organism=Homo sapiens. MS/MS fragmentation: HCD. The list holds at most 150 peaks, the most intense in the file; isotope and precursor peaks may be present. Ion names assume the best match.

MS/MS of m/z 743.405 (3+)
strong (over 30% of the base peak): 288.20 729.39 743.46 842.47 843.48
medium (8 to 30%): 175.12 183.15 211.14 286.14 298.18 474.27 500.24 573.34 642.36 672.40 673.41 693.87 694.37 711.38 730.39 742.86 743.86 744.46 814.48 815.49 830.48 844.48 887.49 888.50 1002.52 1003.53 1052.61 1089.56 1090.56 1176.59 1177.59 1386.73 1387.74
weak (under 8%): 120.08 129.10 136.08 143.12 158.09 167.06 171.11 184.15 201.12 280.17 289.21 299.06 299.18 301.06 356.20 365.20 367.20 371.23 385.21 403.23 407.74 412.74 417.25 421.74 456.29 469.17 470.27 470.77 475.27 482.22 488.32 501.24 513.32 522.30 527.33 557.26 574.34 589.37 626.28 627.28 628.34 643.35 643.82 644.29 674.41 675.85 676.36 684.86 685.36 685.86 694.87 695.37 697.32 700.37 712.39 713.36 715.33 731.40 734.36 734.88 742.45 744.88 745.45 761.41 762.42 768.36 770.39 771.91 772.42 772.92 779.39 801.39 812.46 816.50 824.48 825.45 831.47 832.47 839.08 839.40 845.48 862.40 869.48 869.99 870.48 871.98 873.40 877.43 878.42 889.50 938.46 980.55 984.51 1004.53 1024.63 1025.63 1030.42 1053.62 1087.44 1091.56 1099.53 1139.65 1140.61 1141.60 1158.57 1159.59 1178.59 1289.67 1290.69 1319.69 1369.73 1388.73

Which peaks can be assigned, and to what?
175.12 is y1+ | 288.20 is y2+ | 403.23 is y3+ | 474.27 is y4+ | 573.34 is y5+ | 672.40 is y6+ | 830.48 is y8+ | 887.49 is y9+ | 1002.52 is y10+ | 1089.56 is y11+ | 1176.59 is y12+ | 1289.67 is y13+ | 1386.73 is y14+ | 693.87 is y14++ | 456.29 is b4+ | 527.33 is b5+ | 642.36 is b6+ | 729.39 is b7+ | 365.20 is b7++ | 842.47 is b8+ | 421.74 is b8++ | 470.27 is b9++ | 1052.61 is b10+ | 1139.65 is b11+ | 158.09 is y1-NH3+ | 812.46 is y8-H2O+ | 869.48 is y9-H2O+ | 984.51 is y10-H2O+ | 1158.57 is y12-H2O+ | 684.86 is y14-H2O++ | 711.38 is b7-H2O+ | 356.20 is b7-H2O++ | 825.45 is b8-NH3+ | 412.74 is b8-H2O++ | 770.39 is b16-NH3++ | 814.48 is a8+ | 143.12 is int AV-CO | 171.11 is int AV | 183.15 is int IP-CO | 201.12 is int SI | 211.14 is int IP | 280.17 is int SIP-H2O | 286.14 is int VAD | 298.18 is int SIP | 385.21 is int PLSS | 500.24 is int PLSSD | 557.26 is int PLSSDG | 184.15 is int IP-CO isotope | 289.21 is y2+ isotope | 299.18 is int SIP isotope | 470.77 is b9++ isotope | 475.27 is y4+ isotope | 501.24 is int PLSSD isotope | 574.34 is y5+ isotope | 643.35 is b6+ isotope | 673.41 is y6+ isotope | 674.41 is y6+ 2nd isotope | 685.36 is y14-H2O++ isotope | 685.86 is y14-H2O++ 2nd isotope | 694.37 is y14++ isotope | 694.87 is y14++ 2nd isotope | 695.37 is y14++ 3rd isotope | 712.39 is b7-H2O+ isotope | 730.39 is b7+ isotope | 731.40 is b7+ 2nd isotope | 815.49 is a8+ isotope | 816.50 is a8+ 2nd isotope | 843.48 is b8+ isotope | 844.48 is b8+ 2nd isotope | 845.48 is b8+ 3rd isotope | 870.48 is y9-H2O+ isotope | 888.50 is y9+ isotope | 889.50 is y9+ 2nd isotope | 1003.53 is y10+ isotope | 1004.53 is y10+ 2nd isotope | 1053.62 is b10+ isotope | 1090.56 is y11+ isotope | 1091.56 is y11+ 2nd isotope | 1177.59 is y12+ isotope | 1178.59 is y12+ 2nd isotope

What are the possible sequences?
- RSVIADSIPLSSDGSAVVADLR (99%)

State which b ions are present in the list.
b4, b5, b6, b7, b8, b9, b10 and b11.

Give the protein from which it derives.
Small RNA 2'-O-methyltransferase (HENMT1, Q5T8I9), residues 363 to 384.